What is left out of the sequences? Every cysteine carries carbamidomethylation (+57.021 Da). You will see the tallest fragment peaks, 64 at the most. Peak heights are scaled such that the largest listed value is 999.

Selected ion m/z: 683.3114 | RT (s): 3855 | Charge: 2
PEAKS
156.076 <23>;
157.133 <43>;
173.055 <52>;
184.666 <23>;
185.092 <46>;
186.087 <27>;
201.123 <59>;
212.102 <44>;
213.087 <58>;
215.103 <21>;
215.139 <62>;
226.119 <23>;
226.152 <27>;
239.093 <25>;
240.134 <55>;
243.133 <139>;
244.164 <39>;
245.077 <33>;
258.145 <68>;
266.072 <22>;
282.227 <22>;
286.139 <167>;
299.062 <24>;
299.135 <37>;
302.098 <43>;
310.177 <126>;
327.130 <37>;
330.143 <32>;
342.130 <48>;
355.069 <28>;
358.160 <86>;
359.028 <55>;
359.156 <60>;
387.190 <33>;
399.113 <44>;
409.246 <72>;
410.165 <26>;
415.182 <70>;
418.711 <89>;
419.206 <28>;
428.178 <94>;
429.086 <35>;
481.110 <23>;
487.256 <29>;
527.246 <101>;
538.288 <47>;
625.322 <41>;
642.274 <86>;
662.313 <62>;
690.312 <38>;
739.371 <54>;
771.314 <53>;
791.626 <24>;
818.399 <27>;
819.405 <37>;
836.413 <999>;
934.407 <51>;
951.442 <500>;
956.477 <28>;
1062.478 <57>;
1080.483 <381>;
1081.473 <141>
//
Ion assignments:
836.413 y7
951.442 y8
1080.483 y9
286.139 b3
243.133 internal IE
310.177 y2
527.246 internal PNSEV
428.178 internal PNSE
418.711 y7 2+
358.160 internal DIE
409.246 y3
415.182 b4
258.145 a3
215.139 internal IE-CO
213.087 internal DP
1062.478 y9-H2O
173.055 b2
934.407 y8-NH3
342.130 internal EDP
538.288 y4
185.092 internal DP-CO
212.102 internal PN
625.322 y5
690.312 internal PNSEVY
327.130 internal DPN
299.135 internal PNS
245.077 internal ED
387.190 a4
818.399 y7-H2O
Proposed sequence: GDIEDPNSEVYK
Conf.: very strong, 99%
Alternative assignments: -
Mods: none
Molecular formula: C58H88N14O24
Calculated monoisotopic mass: 1364.6096 Da
Precursor error: -1.0 ppm
Bonds covered: 8 of 11
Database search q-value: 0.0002
Protein match: DMSO reductase chain B (dmsB1, O67279)
Protein's organism: Aquifex aeolicus
Measured neutral mass: 1364.608 Da

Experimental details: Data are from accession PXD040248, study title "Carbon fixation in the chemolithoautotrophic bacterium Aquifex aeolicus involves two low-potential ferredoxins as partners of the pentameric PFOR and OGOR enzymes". Taxonomy: Aquifex aeolicus. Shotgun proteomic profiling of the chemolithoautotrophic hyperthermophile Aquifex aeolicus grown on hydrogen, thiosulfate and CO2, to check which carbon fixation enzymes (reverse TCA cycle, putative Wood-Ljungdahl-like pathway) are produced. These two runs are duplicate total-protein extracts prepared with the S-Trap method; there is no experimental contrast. Sample details: strain: VF5; material: cells; medium: SME mineral medium with thiosulfate under H2/CO2; time: late exponential phase; extract: total protein extract (5% SDS), S-Trap digestion. enzyme=trypsin. How were the spectra acquired? On Q Exactive, using HCD.